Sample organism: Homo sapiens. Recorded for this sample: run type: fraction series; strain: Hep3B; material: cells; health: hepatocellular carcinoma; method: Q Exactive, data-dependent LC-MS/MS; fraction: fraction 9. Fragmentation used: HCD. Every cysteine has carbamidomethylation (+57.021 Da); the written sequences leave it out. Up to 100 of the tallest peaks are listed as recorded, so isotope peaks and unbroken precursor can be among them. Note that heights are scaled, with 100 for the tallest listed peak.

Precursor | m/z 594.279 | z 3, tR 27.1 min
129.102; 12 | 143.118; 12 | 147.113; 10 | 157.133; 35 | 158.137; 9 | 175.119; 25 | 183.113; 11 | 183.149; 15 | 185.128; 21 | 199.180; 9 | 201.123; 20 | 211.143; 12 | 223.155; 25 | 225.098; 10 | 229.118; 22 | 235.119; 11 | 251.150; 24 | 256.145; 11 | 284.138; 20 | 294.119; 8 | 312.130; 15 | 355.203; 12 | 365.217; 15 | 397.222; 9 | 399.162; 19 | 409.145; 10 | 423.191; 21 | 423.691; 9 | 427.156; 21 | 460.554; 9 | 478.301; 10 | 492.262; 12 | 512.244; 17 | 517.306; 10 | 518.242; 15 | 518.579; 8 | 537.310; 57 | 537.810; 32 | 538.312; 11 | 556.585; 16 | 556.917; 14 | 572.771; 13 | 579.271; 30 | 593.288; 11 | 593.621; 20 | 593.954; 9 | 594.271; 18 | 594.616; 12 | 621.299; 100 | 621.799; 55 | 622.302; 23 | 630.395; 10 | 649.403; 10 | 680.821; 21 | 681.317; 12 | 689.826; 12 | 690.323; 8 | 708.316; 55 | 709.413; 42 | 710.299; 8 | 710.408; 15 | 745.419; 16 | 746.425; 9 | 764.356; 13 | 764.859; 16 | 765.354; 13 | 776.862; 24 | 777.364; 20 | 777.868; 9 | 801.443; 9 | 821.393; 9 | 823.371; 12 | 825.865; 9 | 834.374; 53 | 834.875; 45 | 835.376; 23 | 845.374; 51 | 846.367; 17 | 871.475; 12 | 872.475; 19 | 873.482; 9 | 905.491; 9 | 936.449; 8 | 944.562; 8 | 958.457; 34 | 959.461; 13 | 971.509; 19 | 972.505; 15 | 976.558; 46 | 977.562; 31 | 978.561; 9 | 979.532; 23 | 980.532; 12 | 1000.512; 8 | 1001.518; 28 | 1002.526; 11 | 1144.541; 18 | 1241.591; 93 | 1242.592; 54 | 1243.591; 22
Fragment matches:
- 175.119: y1
- 201.123: a2
- 225.098: int SH
- 229.118: b2
- 235.119: int HP
- 256.145: int PW-CO
- 284.138: int PW
- 294.119: int SSH-H2O
- 312.130: int SSH
- 397.222: int PWL
- 423.191: y6++
- 423.691: y6++ isotope
- 427.156: int DSSH
- 518.242: y12+++
- 518.579: y12+++ isotope
- 556.585: y13+++
- 556.917: y13+++ isotope
- 572.771: y8++
- 579.271: y4
- 621.299: y9++
- 621.799: y9++ isotope
- 622.302: y9++ 2nd isotope
- 680.821: y10-H2O++
- 681.317: y10-H2O++ isotope
- 689.826: y10++
- 690.323: y10++ isotope
- 708.316: y5
- 776.862: y12++
- 777.364: y12++ isotope
- 777.868: y12++ 2nd isotope
- 823.371: b7
- 825.865: y13-NH3++
- 834.374: y13++
- 834.875: y13++ isotope
- 835.376: y13++ 2nd isotope
- 845.374: y6
- 936.449: b8
- 958.457: y7
- 959.461: y7 isotope
- 1144.541: y8
- 1241.591: y9
- 1242.592: y9 isotope
- 1243.591: y9 2nd isotope
Candidates:
#1 IDSSHPWLHECMIR (0.99)
Modified residues: only the fixed ones
Chemical formula: C77H117N23O22S2
Calculated monoisotopic mass: 1779.8185 Da
Share of listed intensity explained: 54%
Bonds covered: 10 of 13
Organism: Homo sapiens
Measured neutral mass: 1779.815 Da
Likely co-fragmented peptide: HLLDCCPHDILAGTR, 3+, precursor 593.29. Ions: b2 251.150, y5 517.306, y6 630.395, y7 745.419, y9 979.532